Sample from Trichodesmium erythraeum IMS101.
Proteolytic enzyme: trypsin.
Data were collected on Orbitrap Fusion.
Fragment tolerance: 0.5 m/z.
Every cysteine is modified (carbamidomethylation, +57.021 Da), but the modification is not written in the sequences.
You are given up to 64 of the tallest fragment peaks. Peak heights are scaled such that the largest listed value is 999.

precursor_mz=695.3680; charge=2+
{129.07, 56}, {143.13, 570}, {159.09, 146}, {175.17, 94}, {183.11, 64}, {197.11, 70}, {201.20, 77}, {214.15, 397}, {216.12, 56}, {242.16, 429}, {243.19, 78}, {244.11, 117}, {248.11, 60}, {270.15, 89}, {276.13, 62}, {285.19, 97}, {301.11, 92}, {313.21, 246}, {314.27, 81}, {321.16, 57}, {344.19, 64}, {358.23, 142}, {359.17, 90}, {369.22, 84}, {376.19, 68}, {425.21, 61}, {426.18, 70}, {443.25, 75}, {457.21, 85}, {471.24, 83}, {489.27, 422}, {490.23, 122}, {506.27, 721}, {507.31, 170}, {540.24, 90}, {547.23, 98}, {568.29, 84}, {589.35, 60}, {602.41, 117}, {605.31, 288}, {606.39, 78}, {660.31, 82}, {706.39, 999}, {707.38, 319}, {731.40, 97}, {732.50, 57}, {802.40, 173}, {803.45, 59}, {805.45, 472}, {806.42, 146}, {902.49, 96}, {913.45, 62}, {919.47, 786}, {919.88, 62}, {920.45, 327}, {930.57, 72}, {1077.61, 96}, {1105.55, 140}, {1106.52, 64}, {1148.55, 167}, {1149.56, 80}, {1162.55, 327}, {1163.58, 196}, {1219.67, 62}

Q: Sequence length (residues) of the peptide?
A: It has 13 residues.

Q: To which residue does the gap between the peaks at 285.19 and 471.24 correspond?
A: Observed 186.05, residue mass 186.08, matched to tryptophan (W).

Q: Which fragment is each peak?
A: 129.07 (b2), 159.09 (W immonium), 175.17 (y1), 285.19 (b4), 321.16 (y2-NH3), 443.25 (a5), 471.24 (b5), 489.27 (y4-NH3), 490.23 (y4-NH3 isotope), 506.27 (y4), 507.31 (y4 isotope), 568.29 (b6-NH3), 605.31 (y5), 606.39 (y5 isotope), 706.39 (y6), 707.38 (y6 isotope), 805.45 (y7), 806.42 (y7 isotope), 902.49 (y8-NH3), 919.47 (y8), 1105.55 (y9), 1106.52 (y9 isotope), 1162.55 (y10), 1163.58 (y10 isotope)

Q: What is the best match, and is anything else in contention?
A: GAVGWNVTVPAYR - 99%

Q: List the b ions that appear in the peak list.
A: b2, b4 and b5.